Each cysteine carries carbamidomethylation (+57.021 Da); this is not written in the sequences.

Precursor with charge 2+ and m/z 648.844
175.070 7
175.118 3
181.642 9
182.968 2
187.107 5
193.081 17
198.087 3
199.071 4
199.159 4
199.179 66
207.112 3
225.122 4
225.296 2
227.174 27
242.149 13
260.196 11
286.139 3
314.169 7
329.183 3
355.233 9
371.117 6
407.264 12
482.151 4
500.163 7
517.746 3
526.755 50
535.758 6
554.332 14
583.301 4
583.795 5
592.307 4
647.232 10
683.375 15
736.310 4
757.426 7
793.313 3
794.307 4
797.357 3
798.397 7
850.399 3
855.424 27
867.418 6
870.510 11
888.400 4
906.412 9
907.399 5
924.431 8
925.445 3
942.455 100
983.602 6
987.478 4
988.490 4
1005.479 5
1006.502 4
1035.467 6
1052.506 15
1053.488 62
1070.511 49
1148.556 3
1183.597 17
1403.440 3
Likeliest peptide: ILQSGDEFFLK (prob. 99%)
Molecular formula: C61H93N13O18
Monoisotopic mass: 1295.6762 Da
Share of listed intensity explained: 71%
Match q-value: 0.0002
Protein: V-type proton ATPase subunit a, vacuolar isoform (VPH1, P32563)
Position in protein: 144-154
Taxon: Saccharomyces cerevisiae
Precursor neutral mass: 1295.673 Da
Termini: one end was not made by the enzyme
Annotated peaks: [(260.20, "y2 +LK"), (407.26, "y3 +F"), (554.33, "y4 +F"), (683.38, "y5 +E"), (798.40, "y6 +D"), (855.42, "y7 +G"), (942.46, "y8 +S"), (1070.51, "y9 +Q"), (535.76, "y9 2+"), (1183.60, "y10 +L"), (592.31, "y10 2+"), (227.17, "b2 +IL"), (355.23, "b3 +Q"), (1052.51, "y9-H2O"), (1053.49, "y9-NH3"), (526.76, "y9-H2O 2+"), (583.30, "y10-H2O 2+"), (199.18, "a2"), (242.15, "int LQ"), (329.18, "int LQS")]

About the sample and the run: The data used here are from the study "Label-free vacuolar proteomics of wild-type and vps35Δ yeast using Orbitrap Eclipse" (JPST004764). Sampled organism(s): Saccharomyces cerevisiae. Experimental condition: strain: BY4741; material: isolated vacuoles; genotype: wild type; time: stationary phase. Digested with trypsin. Which instrument and fragmentation? Orbitrap Eclipse and HCD.